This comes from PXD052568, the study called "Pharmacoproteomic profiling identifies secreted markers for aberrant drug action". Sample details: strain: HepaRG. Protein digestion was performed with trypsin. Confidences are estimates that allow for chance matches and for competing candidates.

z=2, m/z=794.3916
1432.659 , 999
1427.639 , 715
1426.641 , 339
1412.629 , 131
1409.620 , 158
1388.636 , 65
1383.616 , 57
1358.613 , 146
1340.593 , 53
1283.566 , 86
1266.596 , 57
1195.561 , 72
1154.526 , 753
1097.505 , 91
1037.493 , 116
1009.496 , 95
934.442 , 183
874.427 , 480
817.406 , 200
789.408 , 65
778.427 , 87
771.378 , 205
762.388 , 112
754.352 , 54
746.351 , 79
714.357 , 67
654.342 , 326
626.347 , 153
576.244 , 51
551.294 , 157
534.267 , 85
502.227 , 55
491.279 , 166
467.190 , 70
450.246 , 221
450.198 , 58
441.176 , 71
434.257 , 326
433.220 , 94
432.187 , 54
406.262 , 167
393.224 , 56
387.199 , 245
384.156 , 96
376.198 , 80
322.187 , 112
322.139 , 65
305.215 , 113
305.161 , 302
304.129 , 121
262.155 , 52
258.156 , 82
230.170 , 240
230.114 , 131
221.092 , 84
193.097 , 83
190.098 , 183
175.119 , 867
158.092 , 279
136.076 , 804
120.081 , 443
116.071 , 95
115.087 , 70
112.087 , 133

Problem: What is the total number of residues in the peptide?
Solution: The peptide has 11 residues.

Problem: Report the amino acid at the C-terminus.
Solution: R, that is, arginine.

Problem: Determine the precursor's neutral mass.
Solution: That works out to 1586.769 Da: (m/z − 1.00728) × 2.

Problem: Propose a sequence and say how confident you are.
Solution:
  [+304.2071]-EGYYGYTGAFR	confident, 99%

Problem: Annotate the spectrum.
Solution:
immonium R-NH3	112.087
immonium F	120.081
immonium Y	136.076
y1-NH3	158.092
y1	175.119
int(GY-CO)	193.097
int(GY)	221.092
int(TGA)	230.114
int(GYT-H2O)	304.129
y2-NH3	305.161
intact tag	305.215
int(GYT)	322.139
y2	322.187
y3-NH3	376.198
int(GYY)	384.156
y3	393.224
a1	406.262
y4-NH3	433.220
b1	434.257
int(GYYG)	441.176
y4	450.246
b2	491.279
y5-NH3	534.267
y5	551.294
a3	626.347
b3	654.342
y6	714.357
y7-NH3	754.352
y7	771.378
a4	789.408
b4	817.406
b5	874.427
y8	934.442
a6	1009.496
b6	1037.493
y9	1097.505
y10	1154.526
b8	1195.561
b9	1266.596

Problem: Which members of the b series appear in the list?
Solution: b1, b2, b3, b4, b5, b6, b8 and b9.

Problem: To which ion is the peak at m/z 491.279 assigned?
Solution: m/z 491.279 represents b2, namely the first 2 residues (EG), charge 1+.